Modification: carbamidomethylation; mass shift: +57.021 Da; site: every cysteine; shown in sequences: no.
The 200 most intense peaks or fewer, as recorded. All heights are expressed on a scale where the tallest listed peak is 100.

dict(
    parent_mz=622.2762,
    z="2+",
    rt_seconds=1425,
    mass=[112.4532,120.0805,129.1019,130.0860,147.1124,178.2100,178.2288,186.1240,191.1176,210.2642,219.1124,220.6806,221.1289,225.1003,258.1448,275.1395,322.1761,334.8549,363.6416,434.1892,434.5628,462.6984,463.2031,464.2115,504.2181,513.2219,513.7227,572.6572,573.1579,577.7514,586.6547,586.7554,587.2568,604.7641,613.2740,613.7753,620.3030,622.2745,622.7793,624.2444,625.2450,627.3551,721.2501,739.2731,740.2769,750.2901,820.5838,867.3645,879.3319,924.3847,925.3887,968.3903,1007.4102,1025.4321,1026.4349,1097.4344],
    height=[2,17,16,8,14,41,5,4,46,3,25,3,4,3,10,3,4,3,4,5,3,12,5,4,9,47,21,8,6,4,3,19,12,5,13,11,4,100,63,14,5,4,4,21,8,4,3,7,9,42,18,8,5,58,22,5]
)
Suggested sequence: AFTGKDCGMEK, 0.99
Modified residues: only the fixed ones | Stretches of unproven order: C7-M9
Ion assignments: 120.0805 (Imm-F) | 129.1019 (y1-H2O) | 130.0860 (y1-NH3) | 147.1124 (y1) | 186.1240 (internal-GK) | 191.1176 (a2) | 219.1124 (b2) | 258.1448 (y2-H2O) | 434.1892 (y7++) | 462.6984 (y8++) | 463.2031 (y8++ M+1) | 504.2181 (y9-H2O++) | 513.2219 (y9++) | 513.7227 (y9++ M+1) | 577.7514 (y10-H2O++) | 586.7554 (y10++) | 587.2568 (y10++ M+1) | 613.2740 (precursor-H2O++) | 613.7753 (precursor-H2O++ M+1) | 620.3030 (b6) | 622.2745 (precursor++) | 622.7793 (precursor++ M+1) | 624.2444 (y5) | 625.2450 (y5 M+1) | 739.2731 (y6) | 740.2769 (y6 M+1) | 867.3645 (y7) | 924.3847 (y8) | 925.3887 (y8 M+1) | 968.3903 (b9) | 1025.4321 (y9) | 1026.4349 (y9 M+1) | 1097.4344 (b10)

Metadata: Taxonomy: Macaca mulatta. Experimental condition: material: depleted plasma; health: cortical injury of primary motor cortex; time: 14 days after injury (before second infusion). Protease: trypsin. For these measurements the instrument was Orbitrap Fusion Lumos and fragmentation was done by HCD.